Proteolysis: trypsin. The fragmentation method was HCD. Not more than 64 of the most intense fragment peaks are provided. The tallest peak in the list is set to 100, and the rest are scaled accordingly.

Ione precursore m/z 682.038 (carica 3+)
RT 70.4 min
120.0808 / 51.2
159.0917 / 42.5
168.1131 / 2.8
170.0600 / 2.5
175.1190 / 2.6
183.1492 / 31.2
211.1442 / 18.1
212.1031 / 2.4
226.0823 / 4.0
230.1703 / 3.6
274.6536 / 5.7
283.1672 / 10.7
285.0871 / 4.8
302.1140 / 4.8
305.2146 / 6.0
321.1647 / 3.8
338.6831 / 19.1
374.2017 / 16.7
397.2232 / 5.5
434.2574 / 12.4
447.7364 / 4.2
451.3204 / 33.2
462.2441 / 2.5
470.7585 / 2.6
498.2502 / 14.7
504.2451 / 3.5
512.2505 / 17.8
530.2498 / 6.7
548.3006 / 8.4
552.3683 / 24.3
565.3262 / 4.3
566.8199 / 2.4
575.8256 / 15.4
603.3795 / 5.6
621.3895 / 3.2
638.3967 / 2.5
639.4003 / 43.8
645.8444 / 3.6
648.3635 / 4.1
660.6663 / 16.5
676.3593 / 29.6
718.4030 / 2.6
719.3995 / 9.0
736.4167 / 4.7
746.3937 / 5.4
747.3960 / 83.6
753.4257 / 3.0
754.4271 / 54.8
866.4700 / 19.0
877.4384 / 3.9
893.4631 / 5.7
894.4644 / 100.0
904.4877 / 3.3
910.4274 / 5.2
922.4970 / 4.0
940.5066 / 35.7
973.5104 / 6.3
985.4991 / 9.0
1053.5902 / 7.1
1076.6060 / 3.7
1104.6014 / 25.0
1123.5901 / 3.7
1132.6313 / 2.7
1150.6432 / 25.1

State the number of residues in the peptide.
12 amino acid residues.

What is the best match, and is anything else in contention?
1. [TMTpro]-ENQAFPLWDSTK[TMTpro] | 99%

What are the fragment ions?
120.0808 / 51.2 immonium F
159.0917 / 42.5 immonium W
168.1131 / 2.8 none
170.0600 / 2.5 none
175.1190 / 2.6 none
183.1492 / 31.2 internal PL-CO
211.1442 / 18.1 internal PL
212.1031 / 2.4 none
226.0823 / 4.0 none
230.1703 / 3.6 none
274.6536 / 5.7 none
283.1672 / 10.7 none
285.0871 / 4.8 none
302.1140 / 4.8 internal WD
305.2146 / 6.0 intact tag
321.1647 / 3.8 none
338.6831 / 19.1 none
374.2017 / 16.7 none
397.2232 / 5.5 internal PLW
434.2574 / 12.4 b_1
447.7364 / 4.2 none
451.3204 / 33.2 y_1
462.2441 / 2.5 y_5-NH3^2
470.7585 / 2.6 y_5^2
498.2502 / 14.7 none
504.2451 / 3.5 none
512.2505 / 17.8 internal PLWD
530.2498 / 6.7 none
548.3006 / 8.4 b_2
552.3683 / 24.3 y_2
565.3262 / 4.3 none
566.8199 / 2.4 y_7-H2O^2
575.8256 / 15.4 y_7^2
603.3795 / 5.6 none
621.3895 / 3.2 y_3-H2O
638.3967 / 2.5 none
639.4003 / 43.8 y_3
645.8444 / 3.6 none
648.3635 / 4.1 a_3
660.6663 / 16.5 none
676.3593 / 29.6 b_3
718.4030 / 2.6 none
719.3995 / 9.0 a_4
736.4167 / 4.7 y_4-H2O
746.3937 / 5.4 none
747.3960 / 83.6 b_4
753.4257 / 3.0 none
754.4271 / 54.8 y_4
866.4700 / 19.0 a_5
877.4384 / 3.9 b_5-NH3
893.4631 / 5.7 none
894.4644 / 100.0 b_5
904.4877 / 3.3 none
910.4274 / 5.2 none
922.4970 / 4.0 y_5-H2O
940.5066 / 35.7 y_5
973.5104 / 6.3 b_6-H2O
985.4991 / 9.0 none
1053.5902 / 7.1 y_6
1076.6060 / 3.7 a_7
1104.6014 / 25.0 b_7
1123.5901 / 3.7 none
1132.6313 / 2.7 y_7-H2O
1150.6432 / 25.1 y_7